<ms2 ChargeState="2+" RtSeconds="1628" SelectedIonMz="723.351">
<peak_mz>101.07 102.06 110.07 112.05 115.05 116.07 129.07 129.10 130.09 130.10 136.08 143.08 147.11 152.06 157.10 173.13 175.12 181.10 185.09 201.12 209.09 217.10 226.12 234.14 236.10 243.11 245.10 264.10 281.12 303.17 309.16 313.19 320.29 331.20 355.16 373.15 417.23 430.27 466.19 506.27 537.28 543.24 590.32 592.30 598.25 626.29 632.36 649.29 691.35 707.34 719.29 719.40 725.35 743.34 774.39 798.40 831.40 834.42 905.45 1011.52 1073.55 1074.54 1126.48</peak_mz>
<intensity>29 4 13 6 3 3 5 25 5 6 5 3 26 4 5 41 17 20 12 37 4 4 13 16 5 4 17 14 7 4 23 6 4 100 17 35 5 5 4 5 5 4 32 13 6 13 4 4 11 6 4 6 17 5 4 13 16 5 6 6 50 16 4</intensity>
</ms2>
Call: M(+15.99)PQPAADSTTVPSK, firm
PTMs: oxidation on M1
Elemental formula: C60H100N16O23S
Matched intensity: 53%
Bonds covered: 10 of 13
Protein: Something that sticks like glue, isoform A (snama, Q9XZ21)
Location: 372-385
Organism: Drosophila melanogaster
Neutral mass: 1444.687 Da
Order taken from the database: M1-P2, P4-A5
Assigned peaks: 101.07 is immonium Q; 129.10 is y1-H2O; 130.09 is y1-NH3; 147.11 is y1; 181.10 is b2-CH4SO; 217.10 is a2; 234.14 is y2; 245.10 is b2; 309.16 is b3-CH4SO; 313.19 is y3-H2O; 331.20 is y3; 355.16 is PAAD internal; 373.15 is b3; 430.27 is y4; 537.28 is y11^2+; 543.24 is PAADST internal; 592.30 is y12-H2O^2+; 632.36 is y6; 691.35 is p-CH4SO^2+; 719.40 is y7; 834.42 is y8; 905.45 is y9; 1073.55 is y11

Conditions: The sample analysed here came from Drosophila melanogaster. Digestion protease: trypsin. Spectra from Q Exactive, fragmentation method HCD.